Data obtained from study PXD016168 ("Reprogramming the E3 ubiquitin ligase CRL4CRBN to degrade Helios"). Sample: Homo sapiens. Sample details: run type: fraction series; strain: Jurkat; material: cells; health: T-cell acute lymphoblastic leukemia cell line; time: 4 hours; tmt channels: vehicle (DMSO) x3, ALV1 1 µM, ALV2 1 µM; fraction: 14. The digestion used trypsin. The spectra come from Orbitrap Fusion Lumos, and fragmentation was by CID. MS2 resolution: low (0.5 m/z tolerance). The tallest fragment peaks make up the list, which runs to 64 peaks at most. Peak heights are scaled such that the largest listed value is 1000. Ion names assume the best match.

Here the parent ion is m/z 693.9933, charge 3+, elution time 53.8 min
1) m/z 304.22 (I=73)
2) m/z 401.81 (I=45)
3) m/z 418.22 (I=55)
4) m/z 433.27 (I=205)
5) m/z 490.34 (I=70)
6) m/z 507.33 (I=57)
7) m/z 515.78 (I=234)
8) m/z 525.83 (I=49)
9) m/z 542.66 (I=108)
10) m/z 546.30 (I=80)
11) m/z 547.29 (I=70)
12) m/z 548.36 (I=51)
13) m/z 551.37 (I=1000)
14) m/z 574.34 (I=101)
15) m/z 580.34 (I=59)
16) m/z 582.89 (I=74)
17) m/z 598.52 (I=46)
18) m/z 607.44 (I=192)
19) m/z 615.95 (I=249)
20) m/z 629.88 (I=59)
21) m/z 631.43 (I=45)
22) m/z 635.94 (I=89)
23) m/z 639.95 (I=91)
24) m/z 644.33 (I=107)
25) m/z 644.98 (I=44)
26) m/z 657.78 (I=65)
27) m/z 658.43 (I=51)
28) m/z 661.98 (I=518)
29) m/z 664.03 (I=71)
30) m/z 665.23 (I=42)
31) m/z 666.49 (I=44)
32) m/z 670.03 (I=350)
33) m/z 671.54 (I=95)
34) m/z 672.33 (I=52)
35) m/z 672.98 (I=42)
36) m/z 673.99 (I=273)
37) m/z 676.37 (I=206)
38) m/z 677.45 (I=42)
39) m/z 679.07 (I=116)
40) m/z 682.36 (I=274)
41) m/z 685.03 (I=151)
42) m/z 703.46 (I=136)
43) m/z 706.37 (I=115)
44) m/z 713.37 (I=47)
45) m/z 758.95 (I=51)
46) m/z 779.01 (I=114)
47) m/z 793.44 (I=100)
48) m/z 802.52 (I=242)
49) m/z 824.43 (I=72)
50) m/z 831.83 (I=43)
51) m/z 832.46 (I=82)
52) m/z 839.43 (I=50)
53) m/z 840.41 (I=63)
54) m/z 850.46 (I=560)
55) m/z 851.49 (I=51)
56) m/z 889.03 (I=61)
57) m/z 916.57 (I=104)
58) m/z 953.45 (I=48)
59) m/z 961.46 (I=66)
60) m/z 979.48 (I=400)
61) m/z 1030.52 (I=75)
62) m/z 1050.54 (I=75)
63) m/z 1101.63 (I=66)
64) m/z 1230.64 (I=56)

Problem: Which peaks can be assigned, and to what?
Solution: 304.22 is y2 +ER, 433.27 is y3 +E, 546.30 is y4 +I, 706.37 is y5 +C(+57.02), 793.44 is y6 +S, 850.46 is y7 +G, 979.48 is y8 +E, 490.34 is y8^2, 1050.54 is y9 +A, 525.83 is y9^2, 582.89 is y10^2 +N, 639.95 is y11^2 +N, 703.46 is b4, 802.52 is b5 +V, 916.57 is b6 +N, 1030.52 is b7 +N, 1101.63 is b8 +A, 551.37 is b8^2, 1230.64 is b9 +E, 615.95 is b9^2, 644.33 is b10^2 +G, 824.43 is b13^2 +SC(+57.02)I, 889.03 is b14^2 +E, 953.45 is b15^2 +E, 832.46 is y7-18, 961.46 is y8-18, 679.07 is b11-18^2, 758.95 is b12-18^2, 851.49 is y7 13C

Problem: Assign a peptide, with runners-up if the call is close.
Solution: (+229.16)-ALC(+57.02)EVNNAEGSC(+57.02)IEER
Confidence in the match: confident
Close rivals: none in contention

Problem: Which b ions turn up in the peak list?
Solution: b4, b5, b6, b7, b8, b9, b10, b13, b14 and b15.